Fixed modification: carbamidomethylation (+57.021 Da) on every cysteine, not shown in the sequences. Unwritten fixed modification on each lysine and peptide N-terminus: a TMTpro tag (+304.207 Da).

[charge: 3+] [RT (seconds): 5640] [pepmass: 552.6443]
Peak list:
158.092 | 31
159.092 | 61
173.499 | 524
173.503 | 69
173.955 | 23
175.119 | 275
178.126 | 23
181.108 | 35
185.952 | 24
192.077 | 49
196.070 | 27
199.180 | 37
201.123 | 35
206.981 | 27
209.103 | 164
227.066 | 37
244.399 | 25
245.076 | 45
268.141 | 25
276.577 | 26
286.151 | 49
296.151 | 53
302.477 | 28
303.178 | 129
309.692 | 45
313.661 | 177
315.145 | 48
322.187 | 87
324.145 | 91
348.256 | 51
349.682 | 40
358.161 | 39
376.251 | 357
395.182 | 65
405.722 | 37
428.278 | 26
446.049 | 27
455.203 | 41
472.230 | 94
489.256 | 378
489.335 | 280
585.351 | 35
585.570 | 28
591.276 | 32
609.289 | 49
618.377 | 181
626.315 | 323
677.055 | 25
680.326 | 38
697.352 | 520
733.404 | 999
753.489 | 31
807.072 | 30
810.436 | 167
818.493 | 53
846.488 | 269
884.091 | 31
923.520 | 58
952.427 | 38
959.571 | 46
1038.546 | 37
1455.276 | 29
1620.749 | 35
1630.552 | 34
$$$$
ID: ALEDLLAHWQR (confidence 0.99)
Elemental formula: C69[13C]7H119N19[15N]2O20
Mass error: -0.3 ppm
Bond coverage: 10 of 10
Source protein: Spectrin repeat containing nuclear envelope protein 1 (Syne1, A0ABK0LEP2)
Position in protein: 1637-1647
Protein's organism: Rattus norvegicus
Observed mass: 1654.911 Da
Identified fragments: 175.119 = y1 | 303.178 = y2 | 489.256 = y3 | 626.315 = y4 | 313.661 = y4^2+ | 697.352 = y5 | 810.436 = y6 | 405.722 = y6^2+ | 923.520 = y7 | 1038.546 = y8 | 376.251 = b1 | 489.335 = b2 | 618.377 = b3 | 733.404 = b4 | 846.488 = b5 | 959.571 = b6 | 158.092 = y1-NH3 | 286.151 = y2-NH3 | 472.230 = y3-NH3 | 609.289 = y4-NH3 | 680.326 = y5-NH3 | 348.256 = a1 | 818.493 = a5 | 181.108 = int. AH-CO | 209.103 = int. AH | 227.066 = int. ED-H2O | 245.076 = int. ED | 296.151 = int. HW-CO | 315.145 = int. WQ | 322.187 = int. LAH | 324.145 = int. HW | 358.161 = int. LED | 395.182 = int. AHW | 159.092 = W immonium

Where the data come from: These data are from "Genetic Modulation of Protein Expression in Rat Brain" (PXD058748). Sample species: Rattus norvegicus. Recorded for this sample: material: whole brain. Digestion enzyme: trypsin. Instrument: Orbitrap Fusion, HCD.